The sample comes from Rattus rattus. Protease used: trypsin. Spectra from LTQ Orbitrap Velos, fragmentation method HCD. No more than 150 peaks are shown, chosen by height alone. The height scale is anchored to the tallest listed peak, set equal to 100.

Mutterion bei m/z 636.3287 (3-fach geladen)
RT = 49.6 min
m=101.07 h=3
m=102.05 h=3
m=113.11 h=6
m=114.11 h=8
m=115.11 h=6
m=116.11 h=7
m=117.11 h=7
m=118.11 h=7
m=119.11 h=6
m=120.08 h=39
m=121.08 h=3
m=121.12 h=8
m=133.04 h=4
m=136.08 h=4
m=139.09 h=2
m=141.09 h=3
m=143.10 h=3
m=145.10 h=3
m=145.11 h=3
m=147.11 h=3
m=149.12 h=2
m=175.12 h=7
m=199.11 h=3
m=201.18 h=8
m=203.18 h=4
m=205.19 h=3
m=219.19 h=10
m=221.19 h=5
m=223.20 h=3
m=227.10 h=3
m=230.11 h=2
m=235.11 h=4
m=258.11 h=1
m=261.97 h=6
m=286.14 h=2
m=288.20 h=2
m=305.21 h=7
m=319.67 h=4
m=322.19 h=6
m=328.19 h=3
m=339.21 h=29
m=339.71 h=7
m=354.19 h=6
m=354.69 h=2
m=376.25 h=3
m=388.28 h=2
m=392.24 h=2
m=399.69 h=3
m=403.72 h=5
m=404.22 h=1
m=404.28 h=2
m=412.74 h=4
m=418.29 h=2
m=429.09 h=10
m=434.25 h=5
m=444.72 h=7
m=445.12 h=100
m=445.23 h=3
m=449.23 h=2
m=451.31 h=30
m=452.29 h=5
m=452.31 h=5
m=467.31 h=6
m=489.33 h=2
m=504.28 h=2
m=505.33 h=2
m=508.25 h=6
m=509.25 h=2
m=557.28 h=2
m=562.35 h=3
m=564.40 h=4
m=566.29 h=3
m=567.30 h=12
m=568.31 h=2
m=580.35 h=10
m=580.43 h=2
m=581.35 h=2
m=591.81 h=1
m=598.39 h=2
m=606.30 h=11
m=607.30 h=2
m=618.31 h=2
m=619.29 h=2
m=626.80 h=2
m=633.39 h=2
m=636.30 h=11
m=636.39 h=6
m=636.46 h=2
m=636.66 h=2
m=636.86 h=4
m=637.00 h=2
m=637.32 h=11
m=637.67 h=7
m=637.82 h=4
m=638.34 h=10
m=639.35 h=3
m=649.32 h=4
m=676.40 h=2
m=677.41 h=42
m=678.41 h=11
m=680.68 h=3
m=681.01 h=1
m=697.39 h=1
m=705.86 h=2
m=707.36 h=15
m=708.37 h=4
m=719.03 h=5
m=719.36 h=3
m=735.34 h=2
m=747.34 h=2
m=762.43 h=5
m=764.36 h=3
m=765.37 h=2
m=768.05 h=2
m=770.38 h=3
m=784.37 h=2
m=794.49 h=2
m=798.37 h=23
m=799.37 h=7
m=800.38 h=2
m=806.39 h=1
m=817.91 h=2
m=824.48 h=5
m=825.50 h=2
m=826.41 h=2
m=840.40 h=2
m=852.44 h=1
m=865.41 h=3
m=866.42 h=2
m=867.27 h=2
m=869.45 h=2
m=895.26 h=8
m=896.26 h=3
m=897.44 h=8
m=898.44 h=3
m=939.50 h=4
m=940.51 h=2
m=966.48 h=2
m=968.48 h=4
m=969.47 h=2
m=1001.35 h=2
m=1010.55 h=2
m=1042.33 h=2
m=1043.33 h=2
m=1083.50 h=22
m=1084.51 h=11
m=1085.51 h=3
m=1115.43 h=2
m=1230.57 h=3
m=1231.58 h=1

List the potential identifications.
[iTRAQ8plex]-FDAC[Carbamidomethyl]VADFPEK[iTRAQ8plex]
Estimated confidence: secure, 99%

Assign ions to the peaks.
  451.31 y1 +K[iTRAQ8plex]
  677.41 y3 +PE
  339.21 y3++
  824.48 y4 +F
  412.74 y4++
  939.50 y5 +D
  1010.55 y6 +A
  567.30 b2 +[iTRAQ8plex]-FD
  638.34 b3 +A
  798.37 b4 +C[Carbamidomethyl]
  897.44 b5 +V
  968.48 b6 +A
  1083.50 b7 +D
  1230.57 b8 +F
  562.35 y2-H2O
  770.38 a4
  869.45 a5
  286.14 internal VAD
  102.05 Imm-E
  133.04 Imm-C(cam)
  305.21 intact tag
  113.11 tag reporter
  114.11 tag reporter
  115.11 tag reporter
  116.11 tag reporter
  117.11 tag reporter
  118.11 tag reporter
  119.11 tag reporter
  121.12 tag reporter
  339.71 y3++ isotope
  452.31 y1 isotope
  568.31 b2 isotope
  639.35 b3 isotope
  678.41 y3 isotope
  799.37 b4 isotope
  800.38 b4 2nd isotope
  898.44 b5 isotope
  940.51 y5 isotope
  969.47 b6 isotope
  1084.51 b7 isotope
  1085.51 b7 2nd isotope
  1231.58 b8 isotope

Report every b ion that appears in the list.
b2, b3, b4, b5, b6, b7 and b8.

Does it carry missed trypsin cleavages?
No missed cleavages.

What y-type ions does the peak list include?
y1, y3, y4, y5 and y6.

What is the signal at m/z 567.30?
For m/z 567.30, the assignment is b2: the first 2 residues (FD), charge 1+.